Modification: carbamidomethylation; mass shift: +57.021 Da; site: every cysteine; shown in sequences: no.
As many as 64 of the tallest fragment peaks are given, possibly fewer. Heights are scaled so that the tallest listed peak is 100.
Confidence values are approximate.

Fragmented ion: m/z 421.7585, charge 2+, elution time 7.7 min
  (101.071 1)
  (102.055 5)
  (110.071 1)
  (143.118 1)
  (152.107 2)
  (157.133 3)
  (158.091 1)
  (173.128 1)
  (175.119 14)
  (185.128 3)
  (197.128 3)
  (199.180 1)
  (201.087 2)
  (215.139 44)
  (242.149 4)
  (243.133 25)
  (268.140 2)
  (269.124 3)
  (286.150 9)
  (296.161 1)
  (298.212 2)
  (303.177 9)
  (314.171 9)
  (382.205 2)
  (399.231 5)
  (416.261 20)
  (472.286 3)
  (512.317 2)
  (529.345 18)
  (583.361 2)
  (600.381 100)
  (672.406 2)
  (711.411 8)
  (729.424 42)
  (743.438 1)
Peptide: LEALLQR
Estimated confidence: 80%
Close rivals: LEAILQR - 20%
Measured neutral mass: 841.502 Da
Labelled peaks (first sequence):
mz,ion
101.071,Imm-Q
102.055,Imm-E
157.133,int. AL-CO
158.091,y1-NH3+
175.119,y1+
185.128,int. AL
201.087,int. EA
215.139,a2+
242.149,int. LQ
243.133,b2+
286.150,y2-NH3+
296.161,b3-H2O+
298.212,int. ALL
303.177,y2+
314.171,b3+
399.231,y3-NH3+
416.261,y3+
512.317,y4-NH3+
529.345,y4+
583.361,y5-NH3+
600.381,y5+
711.411,y6-H2O+
729.424,y6+

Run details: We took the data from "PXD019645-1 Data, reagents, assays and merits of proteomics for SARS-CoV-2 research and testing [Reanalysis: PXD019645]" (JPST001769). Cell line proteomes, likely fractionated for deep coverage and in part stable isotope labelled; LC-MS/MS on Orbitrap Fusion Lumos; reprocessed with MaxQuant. Proteins were digested with trypsin. The peptides were measured on Orbitrap Fusion Lumos.